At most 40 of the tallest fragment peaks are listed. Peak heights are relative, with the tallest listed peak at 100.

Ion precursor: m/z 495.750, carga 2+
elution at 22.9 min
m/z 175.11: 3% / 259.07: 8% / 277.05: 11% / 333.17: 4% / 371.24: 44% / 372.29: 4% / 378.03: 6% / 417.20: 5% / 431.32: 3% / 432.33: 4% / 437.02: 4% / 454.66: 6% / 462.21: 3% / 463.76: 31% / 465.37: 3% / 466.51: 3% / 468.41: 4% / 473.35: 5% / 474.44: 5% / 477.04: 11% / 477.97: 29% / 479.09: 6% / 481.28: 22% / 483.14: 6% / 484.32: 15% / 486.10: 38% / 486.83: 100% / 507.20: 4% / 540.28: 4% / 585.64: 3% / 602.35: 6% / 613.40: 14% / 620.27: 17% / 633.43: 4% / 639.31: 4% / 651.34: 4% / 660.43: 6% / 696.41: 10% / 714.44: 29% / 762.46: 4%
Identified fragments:
175.11: y1 +R
371.24: y3 +PV
484.32: y4 +I
613.40: y5 +E
714.44: y6 +T
277.05: b2 +M[Oxidation]E
378.03: b3 +T
507.20: b4 +E
620.27: b5 +I
696.41: y6-H2O
259.07: b2-H2O
602.35: b5-H2O
486.83: prec-H2O^2
372.29: y3 iso1
Likeliest peptide: M[Oxidation]ETEIPVR, probability 0.99
Chemical formula: C41H71N11O15S
Theoretical neutral mass: 989.4852 Da
Backbone bonds with an ion: 5 of 7
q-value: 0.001
Precursor neutral mass: 989.485 Da
Stretches of unproven order: M1-E2, P6-V7

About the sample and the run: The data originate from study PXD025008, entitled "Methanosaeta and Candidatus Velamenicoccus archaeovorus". Sample conditions: run type: fraction series; organism: Methanosaeta and Candidatus Velamenicoccus archaeovorus (enrichment culture); material: cells; medium: methanogenic medium with limonene as carbon source; fraction: gel slice 10. Proteins were subjected to digestion with trypsin. The instrument in this experiment was LTQ Orbitrap Velos; ions were fragmented by CID. Fragment tolerance: 0.5 m/z.